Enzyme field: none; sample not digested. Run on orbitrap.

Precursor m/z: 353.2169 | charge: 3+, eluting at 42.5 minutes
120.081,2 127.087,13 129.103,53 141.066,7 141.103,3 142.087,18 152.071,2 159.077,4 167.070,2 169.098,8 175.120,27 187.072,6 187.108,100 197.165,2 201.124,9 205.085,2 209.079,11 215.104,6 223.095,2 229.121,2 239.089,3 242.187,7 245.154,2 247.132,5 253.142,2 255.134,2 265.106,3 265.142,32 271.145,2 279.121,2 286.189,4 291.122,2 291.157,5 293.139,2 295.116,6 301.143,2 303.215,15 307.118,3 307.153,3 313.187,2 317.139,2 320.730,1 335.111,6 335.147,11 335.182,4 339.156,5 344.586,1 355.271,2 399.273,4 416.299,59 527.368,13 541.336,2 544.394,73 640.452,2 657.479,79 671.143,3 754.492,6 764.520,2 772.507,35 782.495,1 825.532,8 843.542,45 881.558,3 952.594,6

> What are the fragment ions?
m/z 175.12: y1
m/z 303.22: y2
m/z 416.30: y3
m/z 544.39: y4
m/z 657.48: y5
m/z 772.51: y6
m/z 843.54: y7
m/z 215.10: b2
m/z 286.19: y2-NH3
m/z 399.27: y3-NH3
m/z 527.37: y4-NH3
m/z 640.45: y5-NH3
m/z 320.73: y5-NH3(2+)
m/z 754.49: y6-H2O
m/z 825.53: y7-H2O
m/z 187.11: a2
m/z 159.08: internal-AD-CO
m/z 187.07: internal-AD
m/z 201.12: internal-DL-CO
m/z 229.12: internal-DL
m/z 242.19: internal-LK
m/z 355.27: internal-LKI

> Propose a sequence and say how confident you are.
DVADLKIKR (confidence 0.99)